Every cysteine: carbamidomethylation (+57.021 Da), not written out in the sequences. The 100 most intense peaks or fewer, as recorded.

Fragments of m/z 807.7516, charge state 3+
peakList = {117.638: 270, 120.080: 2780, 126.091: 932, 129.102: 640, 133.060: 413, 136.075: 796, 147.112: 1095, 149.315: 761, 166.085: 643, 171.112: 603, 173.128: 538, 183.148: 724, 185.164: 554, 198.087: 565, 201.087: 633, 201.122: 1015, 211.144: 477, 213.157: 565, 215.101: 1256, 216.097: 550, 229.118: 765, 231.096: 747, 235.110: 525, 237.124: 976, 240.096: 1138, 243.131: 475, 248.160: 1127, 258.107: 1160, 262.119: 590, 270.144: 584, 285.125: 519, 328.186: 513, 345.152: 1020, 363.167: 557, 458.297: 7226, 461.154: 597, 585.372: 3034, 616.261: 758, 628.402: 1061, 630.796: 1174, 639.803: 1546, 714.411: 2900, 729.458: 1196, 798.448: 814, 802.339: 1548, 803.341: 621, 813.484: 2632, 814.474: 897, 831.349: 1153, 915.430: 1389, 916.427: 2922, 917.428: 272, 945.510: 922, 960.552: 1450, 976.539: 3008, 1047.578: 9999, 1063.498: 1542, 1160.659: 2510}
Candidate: STSLSEEDIAEVIAGW[+3.9949]TGIPLTK
Probability correct: 40%
Competing matches: something unlisted (60%)
Observed mass: 2420.233 Da
Peaks accounted for: y1-18 129.10, y1 147.11, y2 248.16, b3-18 258.11, y4 458.30, int SEED 461.15, y6 628.40, y7 729.46, y9 976.54, y10 1047.58, y11 1160.66

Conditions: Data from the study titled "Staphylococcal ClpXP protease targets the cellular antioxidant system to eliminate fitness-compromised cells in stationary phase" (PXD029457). The sample under study is from Staphylococcus aureus. Proteins were proteolysed with trypsin. The data come from Orbitrap Fusion Lumos.